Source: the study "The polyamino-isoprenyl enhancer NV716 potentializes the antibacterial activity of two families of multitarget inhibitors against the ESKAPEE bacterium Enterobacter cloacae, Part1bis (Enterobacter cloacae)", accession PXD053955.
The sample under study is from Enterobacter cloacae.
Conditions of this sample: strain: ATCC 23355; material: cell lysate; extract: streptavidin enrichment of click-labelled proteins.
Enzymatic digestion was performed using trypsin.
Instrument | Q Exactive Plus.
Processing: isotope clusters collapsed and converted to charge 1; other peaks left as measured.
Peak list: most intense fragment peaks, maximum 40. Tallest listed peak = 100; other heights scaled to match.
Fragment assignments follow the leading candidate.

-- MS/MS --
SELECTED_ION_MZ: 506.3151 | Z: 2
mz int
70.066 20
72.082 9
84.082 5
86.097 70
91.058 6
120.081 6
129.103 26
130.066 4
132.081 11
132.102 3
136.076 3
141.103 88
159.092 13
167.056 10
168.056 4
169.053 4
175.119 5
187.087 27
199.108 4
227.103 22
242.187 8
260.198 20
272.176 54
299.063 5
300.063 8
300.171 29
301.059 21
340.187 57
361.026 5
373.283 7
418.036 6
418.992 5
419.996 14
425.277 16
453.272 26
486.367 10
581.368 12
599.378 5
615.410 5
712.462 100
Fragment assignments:
132.102 → y1
260.198 → y2
373.283 → y3
486.367 → y4
615.410 → y5
712.462 → y6
300.171 → b2
242.187 → y2-H2O
272.176 → a2
199.108 → PE-CO internal
227.103 → PE internal
340.187 → PEL internal
453.272 → PELL internal
581.368 → PELLK internal
70.066 → imm. P
84.082 → imm. K-NH3
86.097 → imm. L/I
159.092 → imm. W
Peptide matches:
1. LWPELLKI (50%)
2. LWPELLKL (50%)
Measured neutral mass: 1010.616 Da